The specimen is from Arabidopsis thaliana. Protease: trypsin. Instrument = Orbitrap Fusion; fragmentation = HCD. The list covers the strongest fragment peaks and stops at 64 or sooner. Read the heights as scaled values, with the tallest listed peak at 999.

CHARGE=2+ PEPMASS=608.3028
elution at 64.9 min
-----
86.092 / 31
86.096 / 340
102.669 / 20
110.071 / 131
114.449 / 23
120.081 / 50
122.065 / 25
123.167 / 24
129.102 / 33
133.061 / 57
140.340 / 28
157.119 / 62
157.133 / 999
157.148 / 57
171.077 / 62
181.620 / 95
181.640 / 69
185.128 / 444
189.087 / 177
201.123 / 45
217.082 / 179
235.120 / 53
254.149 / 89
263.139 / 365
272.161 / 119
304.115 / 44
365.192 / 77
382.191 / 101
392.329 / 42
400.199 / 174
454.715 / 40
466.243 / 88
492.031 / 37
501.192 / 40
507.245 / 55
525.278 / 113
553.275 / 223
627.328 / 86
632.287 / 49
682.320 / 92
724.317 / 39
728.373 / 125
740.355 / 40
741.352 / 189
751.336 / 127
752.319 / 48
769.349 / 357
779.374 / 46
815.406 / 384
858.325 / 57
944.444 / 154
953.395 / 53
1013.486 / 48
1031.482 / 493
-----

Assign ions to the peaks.
157.13 is a2; 1031.48 is y9; 185.13 is b2; 815.41 is y7; 263.14 is y2; 86.10 is imm(L/I); 217.08 is internal SE; 189.09 is internal ST; 400.20 is y3; 944.44 is y8; 110.07 is imm(H); 728.37 is y6; 272.16 is b3; 382.19 is y3-H2O; 254.15 is b3-H2O; 466.24 is internal TNLH; 627.33 is y5; 365.19 is internal NLH; 171.08 is internal ST-H2O; 235.12 is internal HP; 120.08 is imm(F); 201.12 is internal LS; 304.12 is internal SES

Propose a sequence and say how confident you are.
ALSESTNLHPF, 99%

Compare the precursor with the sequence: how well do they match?
The error is -1.7 ppm relative to the theoretical m/z of 608.3039.

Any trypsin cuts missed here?
Zero missed sites.